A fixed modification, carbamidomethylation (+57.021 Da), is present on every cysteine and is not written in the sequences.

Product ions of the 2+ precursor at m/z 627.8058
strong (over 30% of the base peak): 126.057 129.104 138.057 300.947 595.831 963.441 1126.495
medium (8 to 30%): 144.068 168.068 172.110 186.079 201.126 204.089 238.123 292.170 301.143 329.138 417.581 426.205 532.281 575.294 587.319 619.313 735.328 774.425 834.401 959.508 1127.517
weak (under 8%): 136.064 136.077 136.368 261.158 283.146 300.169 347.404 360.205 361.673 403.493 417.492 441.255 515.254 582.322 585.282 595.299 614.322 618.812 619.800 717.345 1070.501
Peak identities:
  1126.495 y9
  963.441 y8
  735.328 y6
  834.401 y7
  292.170 b2
  575.294 y5
  360.205 y3
  136.077 immonium Y
Call: KYEVCSQGQR
How sure: 99%
Runners-up: -
Modified residues: only the fixed ones; Elemental formula: C51H83N17O18S; Error: +11.8 ppm; Matched intensity: 16%; Bond coverage: 6 of 9; From protein: ABC transporter ATP-binding protein (RAK27_10870, A0AAW9K096); Position in protein: 136-145; Species: Carnobacterium maltaromaticum; Residues whose order the peaks leave open: S6-Q7, G8-R10

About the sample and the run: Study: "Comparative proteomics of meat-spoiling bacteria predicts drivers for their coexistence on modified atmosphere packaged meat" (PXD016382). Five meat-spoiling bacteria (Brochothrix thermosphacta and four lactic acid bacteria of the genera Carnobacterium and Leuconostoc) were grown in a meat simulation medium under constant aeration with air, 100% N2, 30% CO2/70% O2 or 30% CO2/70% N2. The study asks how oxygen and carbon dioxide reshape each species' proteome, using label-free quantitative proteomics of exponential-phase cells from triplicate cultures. The sample: material: bacterial cells; medium: meat simulation medium; time: exponential growth phase. For digestion, trypsin was used. The measurements used Q Exactive HF-X as the mass spectrometer and HCD for fragmentation.